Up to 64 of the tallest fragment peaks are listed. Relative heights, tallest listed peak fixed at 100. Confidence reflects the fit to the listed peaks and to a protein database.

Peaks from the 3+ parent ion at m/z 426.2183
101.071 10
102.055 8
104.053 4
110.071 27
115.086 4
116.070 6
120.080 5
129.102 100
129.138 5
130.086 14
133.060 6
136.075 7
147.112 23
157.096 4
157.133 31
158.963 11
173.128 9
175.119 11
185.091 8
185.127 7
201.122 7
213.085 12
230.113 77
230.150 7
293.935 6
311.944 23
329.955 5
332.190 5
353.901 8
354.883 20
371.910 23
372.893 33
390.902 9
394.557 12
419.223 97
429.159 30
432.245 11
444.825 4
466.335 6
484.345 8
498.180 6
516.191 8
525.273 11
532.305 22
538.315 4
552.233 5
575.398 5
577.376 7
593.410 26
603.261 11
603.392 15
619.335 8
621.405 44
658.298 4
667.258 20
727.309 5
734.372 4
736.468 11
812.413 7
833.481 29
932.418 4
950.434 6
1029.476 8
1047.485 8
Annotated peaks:
imm Q	101.071
imm E	102.055
y1-H2O	129.102
y1-NH3	130.086
y1	147.112
b2	230.150
y3	332.190
y4	419.223
internal PSED	429.159
internal PSEDS	516.191
y5	532.305
y6	619.335
b6	658.298
y7	734.372
y9-H2O	932.418
y9	950.434
y10-H2O	1029.476
y10	1047.485
First choice: TKPSEDSLSGQK
Match probability: 99%
Mods: none | Monoisotopic mass: 1275.6307 Da | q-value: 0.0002 | Protein's organism: Homo sapiens

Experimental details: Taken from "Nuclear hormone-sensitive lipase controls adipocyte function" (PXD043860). This sample is of Homo sapiens origin. Digestion: trypsin. Note that the instrument was Q Exactive. Note that fragments of known charge are reported as if singly charged.